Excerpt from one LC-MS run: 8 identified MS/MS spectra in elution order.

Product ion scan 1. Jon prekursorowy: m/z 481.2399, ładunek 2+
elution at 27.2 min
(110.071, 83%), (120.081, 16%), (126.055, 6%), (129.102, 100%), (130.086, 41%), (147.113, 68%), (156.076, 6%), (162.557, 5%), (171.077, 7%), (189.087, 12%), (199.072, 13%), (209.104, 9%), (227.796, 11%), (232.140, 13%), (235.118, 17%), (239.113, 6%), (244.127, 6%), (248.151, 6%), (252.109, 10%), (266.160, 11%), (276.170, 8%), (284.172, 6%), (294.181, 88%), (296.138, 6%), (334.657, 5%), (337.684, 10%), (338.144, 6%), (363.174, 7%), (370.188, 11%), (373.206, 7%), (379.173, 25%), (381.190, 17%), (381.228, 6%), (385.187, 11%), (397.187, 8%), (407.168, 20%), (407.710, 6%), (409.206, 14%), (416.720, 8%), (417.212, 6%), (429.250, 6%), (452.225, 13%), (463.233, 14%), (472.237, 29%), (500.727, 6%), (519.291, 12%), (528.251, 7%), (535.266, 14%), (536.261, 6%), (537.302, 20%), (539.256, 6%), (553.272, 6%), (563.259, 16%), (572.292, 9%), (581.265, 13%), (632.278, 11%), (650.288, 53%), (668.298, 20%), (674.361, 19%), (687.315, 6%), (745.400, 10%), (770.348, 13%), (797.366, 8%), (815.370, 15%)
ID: ESAHKDFK - 0.99
Matched peaks:
mz,ion
147.113,y1
294.181,y2
409.206,y3
537.302,y4
674.361,y5
337.684,y5²⁺
745.400,y6
373.206,y6²⁺
416.720,y7²⁺
553.272,b5
668.298,b6
334.657,b6²⁺
815.370,b7
129.102,y1-H2O
130.086,y1-NH3
276.170,y2-H2O
519.291,y4-H2O
407.710,y7-H2O²⁺
199.072,b2-H2O
407.168,b4-H2O
535.266,b5-H2O
650.288,b6-H2O
797.366,b7-H2O
189.087,a2
472.237,p-H2O²⁺
209.104,int AH
244.127,int KD
266.160,int HK
296.138,int SAH
381.190,int HKD
452.225,int AHKD
110.071,Imm-H
120.081,Imm-F

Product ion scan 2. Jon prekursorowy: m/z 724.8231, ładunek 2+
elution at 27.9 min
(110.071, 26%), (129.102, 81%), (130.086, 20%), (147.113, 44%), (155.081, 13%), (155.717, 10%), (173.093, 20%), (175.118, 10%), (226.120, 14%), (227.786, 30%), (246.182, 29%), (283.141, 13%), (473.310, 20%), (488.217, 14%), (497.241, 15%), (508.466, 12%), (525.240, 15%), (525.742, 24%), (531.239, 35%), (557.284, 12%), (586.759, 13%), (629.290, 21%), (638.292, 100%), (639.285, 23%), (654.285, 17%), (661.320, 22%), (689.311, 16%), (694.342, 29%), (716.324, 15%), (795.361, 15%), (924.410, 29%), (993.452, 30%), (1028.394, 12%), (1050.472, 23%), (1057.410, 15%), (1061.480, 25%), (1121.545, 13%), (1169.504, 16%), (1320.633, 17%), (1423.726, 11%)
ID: ATSQHEC(cam)SSSQVK - 0.99
Matched peaks:
mz,ion
147.113,y1
246.182,y2
795.361,y7
924.410,y8
1061.480,y9
531.239,y9²⁺
689.311,y12²⁺
173.093,b2
525.240,b5
654.285,b6
129.102,y1-H2O
130.086,y1-NH3
586.759,y10-NH3²⁺
155.081,b2-H2O
1057.410,b10-H2O
716.324,p-NH3²⁺
110.071,Imm-H

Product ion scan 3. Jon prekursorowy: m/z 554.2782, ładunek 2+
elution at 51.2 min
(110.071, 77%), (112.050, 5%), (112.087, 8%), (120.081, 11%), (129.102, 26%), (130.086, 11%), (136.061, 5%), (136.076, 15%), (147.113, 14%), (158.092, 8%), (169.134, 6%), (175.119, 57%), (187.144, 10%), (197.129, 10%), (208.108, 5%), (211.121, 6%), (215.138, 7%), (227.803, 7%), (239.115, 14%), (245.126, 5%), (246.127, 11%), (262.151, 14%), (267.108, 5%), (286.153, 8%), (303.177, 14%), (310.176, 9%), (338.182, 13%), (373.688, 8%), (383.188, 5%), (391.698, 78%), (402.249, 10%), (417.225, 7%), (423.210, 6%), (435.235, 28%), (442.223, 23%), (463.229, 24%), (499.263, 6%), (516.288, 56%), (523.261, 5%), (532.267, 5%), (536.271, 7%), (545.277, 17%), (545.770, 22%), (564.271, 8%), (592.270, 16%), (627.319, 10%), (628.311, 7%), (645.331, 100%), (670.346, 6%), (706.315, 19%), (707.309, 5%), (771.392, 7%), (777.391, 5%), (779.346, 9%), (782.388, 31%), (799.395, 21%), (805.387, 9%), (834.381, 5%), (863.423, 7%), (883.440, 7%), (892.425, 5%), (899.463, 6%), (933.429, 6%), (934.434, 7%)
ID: (pyro)-QLTHENVQR - 0.99
Matched peaks:
mz,ion
175.119,y1
303.177,y2
402.249,y3
516.288,y4
645.331,y5
782.388,y6
391.698,y6²⁺
883.440,y7
442.223,y7²⁺
463.229,b4
592.270,b5
706.315,b6
805.387,b7
158.092,y1-NH3
286.153,y2-NH3
499.263,y4-NH3
627.319,y5-H2O
628.311,y5-NH3
383.188,y6-NH3²⁺
197.129,a2
435.235,a4
777.391,a7
545.277,p-H2O²⁺
545.770,p-NH3²⁺
187.144,int LT-CO
211.121,int TH-CO
215.138,int LT
239.115,int TH
267.108,int HE
110.071,Imm-H
112.087,Imm-R-NH3

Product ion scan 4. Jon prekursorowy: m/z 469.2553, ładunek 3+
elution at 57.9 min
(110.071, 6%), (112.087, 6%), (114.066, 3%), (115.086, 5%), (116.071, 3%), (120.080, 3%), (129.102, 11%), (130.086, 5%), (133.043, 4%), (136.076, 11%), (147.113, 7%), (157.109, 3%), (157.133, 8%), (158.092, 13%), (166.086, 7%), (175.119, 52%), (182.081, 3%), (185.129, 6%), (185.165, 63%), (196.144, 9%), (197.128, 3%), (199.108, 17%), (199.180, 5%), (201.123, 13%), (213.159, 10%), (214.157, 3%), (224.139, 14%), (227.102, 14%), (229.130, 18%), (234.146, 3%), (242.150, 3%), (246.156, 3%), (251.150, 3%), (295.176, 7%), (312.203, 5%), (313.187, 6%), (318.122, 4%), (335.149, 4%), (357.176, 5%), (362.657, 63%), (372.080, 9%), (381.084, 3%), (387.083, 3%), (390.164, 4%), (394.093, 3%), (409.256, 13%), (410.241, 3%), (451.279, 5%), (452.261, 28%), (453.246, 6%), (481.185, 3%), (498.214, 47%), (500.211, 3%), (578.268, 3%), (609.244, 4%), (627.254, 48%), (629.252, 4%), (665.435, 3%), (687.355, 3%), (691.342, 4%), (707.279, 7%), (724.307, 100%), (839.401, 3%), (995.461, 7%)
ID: LALISSDKSEQSK - 0.90
Matched peaks:
mz,ion
147.113,y1
234.146,y2
578.268,y5
995.461,y9
185.129,b2
129.102,y1-H2O
130.086,y1-NH3
157.133,a2

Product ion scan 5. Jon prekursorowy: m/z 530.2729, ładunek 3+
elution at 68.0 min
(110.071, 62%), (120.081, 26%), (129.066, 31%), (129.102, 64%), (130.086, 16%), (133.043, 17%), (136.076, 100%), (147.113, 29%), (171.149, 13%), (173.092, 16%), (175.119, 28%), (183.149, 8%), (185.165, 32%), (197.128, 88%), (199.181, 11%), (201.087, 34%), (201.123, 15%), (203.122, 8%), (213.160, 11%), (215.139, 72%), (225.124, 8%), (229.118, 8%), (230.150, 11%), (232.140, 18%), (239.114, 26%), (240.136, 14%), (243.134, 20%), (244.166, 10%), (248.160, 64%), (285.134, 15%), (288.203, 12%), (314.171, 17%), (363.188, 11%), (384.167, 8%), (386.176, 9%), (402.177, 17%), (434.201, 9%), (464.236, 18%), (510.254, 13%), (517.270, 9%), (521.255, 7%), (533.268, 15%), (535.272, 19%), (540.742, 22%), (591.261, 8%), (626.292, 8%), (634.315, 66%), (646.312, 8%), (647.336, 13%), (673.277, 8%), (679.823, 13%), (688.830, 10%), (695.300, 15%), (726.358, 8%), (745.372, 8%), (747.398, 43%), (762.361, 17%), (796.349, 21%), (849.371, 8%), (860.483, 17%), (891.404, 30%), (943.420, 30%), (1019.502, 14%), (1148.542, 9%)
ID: VLEVEKEDTEELR - 0.90
Matched peaks:
mz,ion
175.119,y1
288.203,y2
647.336,y5
762.361,y6
891.404,y7
1019.502,y8
510.254,y8²⁺
1148.542,y9
688.830,y11²⁺
745.372,y12²⁺
213.160,b2
679.823,y11-H2O²⁺
185.165,a2
Probably co-isolated: EIYTHFTC(cam)ATDTK (3+), giving y1 147.113, b2 243.134, y2 248.160, y3 363.188, y4 464.236, y5 535.272, y6 695.300, y7 796.349, y8 943.420

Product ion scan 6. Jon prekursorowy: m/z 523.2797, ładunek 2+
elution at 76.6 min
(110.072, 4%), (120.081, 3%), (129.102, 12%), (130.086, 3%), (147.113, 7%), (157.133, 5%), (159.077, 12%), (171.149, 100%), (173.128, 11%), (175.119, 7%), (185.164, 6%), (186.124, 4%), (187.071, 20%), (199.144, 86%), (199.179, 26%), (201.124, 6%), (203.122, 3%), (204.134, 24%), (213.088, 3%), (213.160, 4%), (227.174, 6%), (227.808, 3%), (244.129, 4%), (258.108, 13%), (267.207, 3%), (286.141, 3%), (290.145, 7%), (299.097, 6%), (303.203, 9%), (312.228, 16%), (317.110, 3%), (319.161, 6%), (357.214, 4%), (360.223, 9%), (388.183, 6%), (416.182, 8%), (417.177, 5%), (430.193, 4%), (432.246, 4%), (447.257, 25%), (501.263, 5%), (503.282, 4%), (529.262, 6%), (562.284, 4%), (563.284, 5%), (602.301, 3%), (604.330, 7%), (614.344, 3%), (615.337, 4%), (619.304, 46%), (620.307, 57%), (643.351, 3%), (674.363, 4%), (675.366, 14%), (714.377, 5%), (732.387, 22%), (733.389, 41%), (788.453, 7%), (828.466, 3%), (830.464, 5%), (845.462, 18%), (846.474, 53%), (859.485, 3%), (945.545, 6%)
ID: DAALATALGDK - 0.90
Matched peaks:
mz,ion
147.113,y1
319.161,y3
432.246,y4
503.282,y5
604.330,y6
675.366,y7
788.453,y8
859.485,y9
187.071,b2
258.108,b3
129.102,y1-H2O
130.086,y1-NH3
244.129,y2-H2O
159.077,a2

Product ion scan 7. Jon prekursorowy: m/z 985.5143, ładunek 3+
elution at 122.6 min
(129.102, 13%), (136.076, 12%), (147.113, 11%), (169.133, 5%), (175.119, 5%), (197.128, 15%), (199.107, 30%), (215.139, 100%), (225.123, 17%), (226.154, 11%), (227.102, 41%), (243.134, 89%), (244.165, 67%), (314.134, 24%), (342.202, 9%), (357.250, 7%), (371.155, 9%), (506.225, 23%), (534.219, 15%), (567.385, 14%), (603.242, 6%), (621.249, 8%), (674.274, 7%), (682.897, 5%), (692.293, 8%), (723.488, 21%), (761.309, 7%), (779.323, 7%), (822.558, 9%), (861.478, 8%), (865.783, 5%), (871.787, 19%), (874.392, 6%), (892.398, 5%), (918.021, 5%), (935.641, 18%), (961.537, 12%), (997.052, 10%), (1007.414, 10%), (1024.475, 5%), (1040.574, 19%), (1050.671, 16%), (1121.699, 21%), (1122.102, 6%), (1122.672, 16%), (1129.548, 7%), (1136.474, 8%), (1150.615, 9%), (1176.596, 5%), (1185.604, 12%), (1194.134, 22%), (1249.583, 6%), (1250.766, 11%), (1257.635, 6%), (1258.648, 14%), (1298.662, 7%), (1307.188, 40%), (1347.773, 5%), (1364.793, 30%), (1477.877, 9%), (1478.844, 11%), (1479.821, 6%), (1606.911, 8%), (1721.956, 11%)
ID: EIVPESGYSASIDEINEADLVRPLLPK - 0.99
Matched peaks:
mz,ion
147.113,y1
244.165,y2
357.250,y3
567.385,y5
723.488,y6
822.558,y7
935.641,y8
1050.671,y9
1121.699,y10
1364.793,y12
682.897,y12²⁺
1477.877,y13
1606.911,y14
1721.956,y15
861.478,y15²⁺
918.021,y16²⁺
961.537,y17²⁺
997.052,y18²⁺
1040.574,y19²⁺
1122.102,y20²⁺
1150.615,y21²⁺
1194.134,y22²⁺
1258.648,y23²⁺
1307.188,y24²⁺
871.787,y24³⁺
243.134,b2
342.202,b3
129.102,y1-H2O
226.154,y2-H2O
1347.773,y12-NH3
1185.604,y22-NH3²⁺
1298.662,y24-NH3²⁺
225.123,b2-H2O
215.139,a2
169.133,int VP-CO
197.128,int VP
199.107,int PE-CO
227.102,int PE
314.134,int PES
371.155,int PESG
534.219,int PESGY
621.249,int PESGYS
136.076,Imm-Y

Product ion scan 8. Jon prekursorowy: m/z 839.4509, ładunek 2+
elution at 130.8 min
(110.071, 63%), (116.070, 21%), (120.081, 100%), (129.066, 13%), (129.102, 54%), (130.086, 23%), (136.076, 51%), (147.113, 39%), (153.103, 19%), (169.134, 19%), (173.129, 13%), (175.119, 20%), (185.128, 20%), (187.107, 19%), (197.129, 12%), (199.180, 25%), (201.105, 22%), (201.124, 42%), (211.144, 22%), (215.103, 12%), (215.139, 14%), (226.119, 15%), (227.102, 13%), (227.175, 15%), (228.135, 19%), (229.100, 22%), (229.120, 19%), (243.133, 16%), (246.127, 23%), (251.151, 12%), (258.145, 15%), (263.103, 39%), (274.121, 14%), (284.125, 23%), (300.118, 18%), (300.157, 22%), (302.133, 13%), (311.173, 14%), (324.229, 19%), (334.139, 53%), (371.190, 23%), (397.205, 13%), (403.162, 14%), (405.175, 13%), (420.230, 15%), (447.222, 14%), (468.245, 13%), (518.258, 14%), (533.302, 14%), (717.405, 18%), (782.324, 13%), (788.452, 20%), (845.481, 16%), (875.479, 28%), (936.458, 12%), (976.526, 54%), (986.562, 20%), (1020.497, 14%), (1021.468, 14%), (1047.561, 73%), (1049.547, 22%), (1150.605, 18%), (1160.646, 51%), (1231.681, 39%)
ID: FDALALATSAALMNIR - 0.99
Matched peaks:
mz,ion
175.119,y1
717.405,y6
788.452,y7
875.479,y8
976.526,y9
1047.561,y10
1160.646,y11
1231.681,y12
263.103,b2
334.139,b3
447.222,b4
518.258,b5
300.157,int DAL
371.190,int DALA
120.081,Imm-F

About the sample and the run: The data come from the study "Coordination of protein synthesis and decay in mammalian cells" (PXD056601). The origin of the sample is Mus musculus. Enzymatic digestion was performed using trypsin. Instrument: Orbitrap Exploris 480, HCD.